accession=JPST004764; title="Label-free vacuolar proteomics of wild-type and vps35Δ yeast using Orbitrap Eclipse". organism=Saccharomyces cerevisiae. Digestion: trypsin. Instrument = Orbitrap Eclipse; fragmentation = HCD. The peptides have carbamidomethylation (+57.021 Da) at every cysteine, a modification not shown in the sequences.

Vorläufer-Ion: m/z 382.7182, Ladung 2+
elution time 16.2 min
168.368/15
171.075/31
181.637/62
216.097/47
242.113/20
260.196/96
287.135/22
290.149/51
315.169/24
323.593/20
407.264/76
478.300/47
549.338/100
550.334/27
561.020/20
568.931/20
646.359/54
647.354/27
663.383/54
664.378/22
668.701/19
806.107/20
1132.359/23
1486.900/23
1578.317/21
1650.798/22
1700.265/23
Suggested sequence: TNAAFLK (0.99)
PTMs: none
Formula: C35H57N9O10
Backbone bonds with an ion: 5 of 6
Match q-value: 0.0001
Protein match: Vacuolar transporter chaperone 3 complex subunit 3 (VTC3, Q02725)
Taxon: Saccharomyces cerevisiae
Stretches of unproven order: L6-K7
Labelled peaks:
* 260.196 = y2
* 407.264 = y3
* 478.300 = y4
* 549.338 = y5
* 663.383 = y6
* 216.097 = b2
* 287.135 = b3
* 646.359 = y6-NH3
* 290.149 = internal-AAF